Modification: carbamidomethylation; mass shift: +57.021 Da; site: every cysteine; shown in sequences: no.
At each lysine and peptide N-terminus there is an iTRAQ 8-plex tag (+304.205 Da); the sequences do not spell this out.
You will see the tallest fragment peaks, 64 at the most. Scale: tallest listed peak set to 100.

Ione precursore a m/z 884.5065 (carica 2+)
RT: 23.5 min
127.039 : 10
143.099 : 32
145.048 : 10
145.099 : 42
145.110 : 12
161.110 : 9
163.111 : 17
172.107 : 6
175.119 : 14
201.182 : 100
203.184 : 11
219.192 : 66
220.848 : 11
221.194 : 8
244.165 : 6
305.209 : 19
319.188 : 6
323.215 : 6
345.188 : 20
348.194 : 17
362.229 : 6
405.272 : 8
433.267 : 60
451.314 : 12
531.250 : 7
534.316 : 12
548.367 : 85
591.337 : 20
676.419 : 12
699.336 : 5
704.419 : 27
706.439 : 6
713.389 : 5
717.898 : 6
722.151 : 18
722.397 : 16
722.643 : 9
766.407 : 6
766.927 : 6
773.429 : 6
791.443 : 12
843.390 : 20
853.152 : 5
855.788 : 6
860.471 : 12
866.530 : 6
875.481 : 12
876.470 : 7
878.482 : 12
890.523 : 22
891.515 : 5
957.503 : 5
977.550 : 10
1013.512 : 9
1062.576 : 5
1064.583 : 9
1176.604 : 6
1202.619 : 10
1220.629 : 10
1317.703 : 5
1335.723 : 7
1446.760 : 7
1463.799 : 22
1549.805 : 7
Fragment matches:
ion	m/z
y2	548.367
b1	433.267
b4	704.419
y6	890.523
b3	591.337
tag ion	305.209
b6	878.482
y1	451.314
p-H2O(2+)	875.481
b6-H2O	860.471
b2	534.316
b5	791.443
y7	977.550
b10	1220.629
b10-H2O	1202.619
y8	1064.583
a1	405.272
y11	1335.723
b5-H2O	773.429
y4	706.439
b8	1062.576
b11	1317.703
Putative peptide: QTGISSPSGTPK 99%
Elemental formula: C62[13C]14H130N20[15N]2O25; Calculated monoisotopic mass: 1766.9988 Da; Mass error: -0.2 ppm; Protein's organism: Penaeus vannamei; Order not shown by the fragments: P7-S8, G9-T10

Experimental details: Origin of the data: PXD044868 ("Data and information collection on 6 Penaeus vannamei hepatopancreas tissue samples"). Organism: Penaeus vannamei. Recorded for this sample: material: hepatopancreas; treatment: white spot syndrome virus infection; time: 12 h post infection. Protein cleavage by trypsin. For these measurements the instrument was Q Exactive HF.